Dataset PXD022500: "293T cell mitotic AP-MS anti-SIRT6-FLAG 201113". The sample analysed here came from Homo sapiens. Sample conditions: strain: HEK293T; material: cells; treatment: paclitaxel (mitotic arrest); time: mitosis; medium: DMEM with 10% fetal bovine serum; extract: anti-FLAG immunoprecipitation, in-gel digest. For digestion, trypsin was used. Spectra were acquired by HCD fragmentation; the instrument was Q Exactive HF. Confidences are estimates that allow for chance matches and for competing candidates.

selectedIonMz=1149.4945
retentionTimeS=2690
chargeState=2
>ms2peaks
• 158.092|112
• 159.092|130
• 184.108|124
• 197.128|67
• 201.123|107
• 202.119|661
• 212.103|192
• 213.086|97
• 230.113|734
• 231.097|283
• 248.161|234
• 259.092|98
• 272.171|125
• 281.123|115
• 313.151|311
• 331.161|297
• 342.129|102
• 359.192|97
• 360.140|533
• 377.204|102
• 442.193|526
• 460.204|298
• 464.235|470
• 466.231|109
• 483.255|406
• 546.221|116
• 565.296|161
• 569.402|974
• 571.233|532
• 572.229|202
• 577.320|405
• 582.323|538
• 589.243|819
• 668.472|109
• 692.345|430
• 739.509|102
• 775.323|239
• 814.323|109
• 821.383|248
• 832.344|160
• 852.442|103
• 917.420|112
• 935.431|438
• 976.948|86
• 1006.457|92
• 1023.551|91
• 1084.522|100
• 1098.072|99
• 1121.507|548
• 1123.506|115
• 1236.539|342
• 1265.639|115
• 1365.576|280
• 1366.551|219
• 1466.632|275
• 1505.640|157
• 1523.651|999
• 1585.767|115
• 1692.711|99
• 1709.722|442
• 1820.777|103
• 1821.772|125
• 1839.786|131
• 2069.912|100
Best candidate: (+57.02)-TATEEWGTEDWNEDLSETK
Conf.: 70%
Measured neutral mass: 2296.974 Da
Fragment assignments:
  1523.651 y13
  589.243 b5
  230.113 b2
  202.119 a2
  1121.507 y9
  360.140 internal TEE
  571.233 b5-H2O
  442.193 b4-H2O
  464.235 y4
  1709.722 y14
  935.431 y8
  692.345 y6
  577.320 y5
  1236.539 y10
  313.151 b3-H2O
  460.204 b4
  331.161 b3
  231.097 internal TE
  1365.576 y11
  1466.632 y12
  821.383 y7
  775.323 b6
  248.161 y2
  212.103 b2-H2O
  832.344 b7
  1505.640 y13-H2O
  159.092 Imm-W
  1821.772 y15-H2O M+1
  546.221 internal TEEW
  917.420 y8-H2O
  201.123 internal LS
  1820.777 y15-H2O
  377.204 y3
  342.129 internal TEE-H2O
  1692.711 y14-NH3
  259.092 internal EE
  359.192 y3-H2O
  213.086 internal TE-H2O